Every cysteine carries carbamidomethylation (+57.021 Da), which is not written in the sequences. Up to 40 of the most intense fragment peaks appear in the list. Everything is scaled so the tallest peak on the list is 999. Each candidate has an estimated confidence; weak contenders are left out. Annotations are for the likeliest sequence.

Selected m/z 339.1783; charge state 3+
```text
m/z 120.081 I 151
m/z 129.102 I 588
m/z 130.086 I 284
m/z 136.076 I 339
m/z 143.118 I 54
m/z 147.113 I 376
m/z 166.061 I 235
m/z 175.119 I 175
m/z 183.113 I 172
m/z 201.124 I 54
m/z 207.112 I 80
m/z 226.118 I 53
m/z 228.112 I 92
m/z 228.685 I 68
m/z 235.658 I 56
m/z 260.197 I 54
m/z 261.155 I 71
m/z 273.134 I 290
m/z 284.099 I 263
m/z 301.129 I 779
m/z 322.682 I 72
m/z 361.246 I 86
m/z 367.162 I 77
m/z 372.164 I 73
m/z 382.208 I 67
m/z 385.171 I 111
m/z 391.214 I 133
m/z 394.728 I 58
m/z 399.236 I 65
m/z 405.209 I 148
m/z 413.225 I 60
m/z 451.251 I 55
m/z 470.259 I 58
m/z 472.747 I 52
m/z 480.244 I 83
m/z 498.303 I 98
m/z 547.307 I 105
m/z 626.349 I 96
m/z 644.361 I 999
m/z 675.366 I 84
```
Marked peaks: y6 at 644.361, internal-YH at 301.129, y1-H2O at 129.102, y1 at 147.113, imm Y at 136.076, internal-YH-CO at 273.134, y1-NH3 at 130.086, y7²⁺ at 391.214, internal-PGET at 385.171, y5 at 547.307, y6-H2O at 626.349, y3 at 361.246, a2 at 207.112, b3 at 372.164, y6²⁺ at 322.682, y7-H2O²⁺ at 382.208, y2 at 260.197, y8²⁺ at 472.747
Proposed peptides: {"AYHPGETLK": "99%"}
Molecular formula: C46H70N12O14 | Calculated mass: 1014.5134 Da | Error: -0.4 ppm | Intensity explained: 67% | Bond coverage: 7 of 8 | Neutral mass: 1014.513 Da

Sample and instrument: Digest: trypsin. Instrument: Q Exactive HF (fragmentation by HCD).